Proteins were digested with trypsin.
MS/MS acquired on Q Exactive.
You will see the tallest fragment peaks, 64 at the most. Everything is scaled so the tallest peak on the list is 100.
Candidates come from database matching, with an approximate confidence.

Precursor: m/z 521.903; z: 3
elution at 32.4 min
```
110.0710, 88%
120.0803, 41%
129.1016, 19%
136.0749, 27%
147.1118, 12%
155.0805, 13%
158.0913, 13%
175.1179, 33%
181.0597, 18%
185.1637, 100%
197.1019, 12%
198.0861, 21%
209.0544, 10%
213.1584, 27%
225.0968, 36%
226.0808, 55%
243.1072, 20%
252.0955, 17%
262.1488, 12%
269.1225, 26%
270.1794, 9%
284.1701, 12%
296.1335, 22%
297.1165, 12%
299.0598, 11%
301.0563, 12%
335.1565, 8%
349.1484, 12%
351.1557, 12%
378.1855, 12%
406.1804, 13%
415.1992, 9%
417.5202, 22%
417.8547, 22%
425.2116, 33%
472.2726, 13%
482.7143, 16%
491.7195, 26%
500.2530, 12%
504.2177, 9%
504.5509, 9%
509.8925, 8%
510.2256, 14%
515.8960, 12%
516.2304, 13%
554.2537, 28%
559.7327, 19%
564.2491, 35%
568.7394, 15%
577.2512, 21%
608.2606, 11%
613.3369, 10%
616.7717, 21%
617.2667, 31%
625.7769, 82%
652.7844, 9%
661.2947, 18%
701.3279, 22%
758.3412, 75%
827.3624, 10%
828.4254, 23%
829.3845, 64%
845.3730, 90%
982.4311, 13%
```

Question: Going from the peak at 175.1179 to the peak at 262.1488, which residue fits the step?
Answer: Between the peaks lies a gap of 87.0309, matching serine (S), for which the residue mass is 87.0320.

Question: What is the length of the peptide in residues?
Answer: 14 residues in total.

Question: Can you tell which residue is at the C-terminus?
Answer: The residue is arginine (R).

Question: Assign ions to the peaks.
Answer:
ion	m/z
imm. H	110.0710
imm. F	120.0803
imm. Y	136.0749
internal PG	155.0805
y1-NH3	158.0913
y1	175.1179
b2-H2O	225.0968
b2-NH3	226.0808
b2	243.1072
y2	262.1488
internal PGN	269.1225
b3-H2O	296.1335
b3-NH3	297.1165
b7-H2O++	351.1557
internal PGNH	406.1804
y11+++	417.5202
y11+++ isotope	417.8547
y3	425.2116
y8-H2O++	482.7143
y8++	491.7195
p-H2O+++	515.8960
p-H2O+++ isotope	516.2304
y4	554.2537
b6-H2O	564.2491
y10-NH3++	568.7394
y10++	577.2512
y11-H2O++	616.7717
y11-NH3++	617.2667
y11++	625.7769
y12-NH3++	652.7844
y12++	661.2947
y6	758.3412
y7-H2O	827.3624
y7	845.3730
y8	982.4311

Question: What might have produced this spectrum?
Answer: QNAPGNHSGFEYSR
Posterior probability: 0.99
Alternative assignments: none close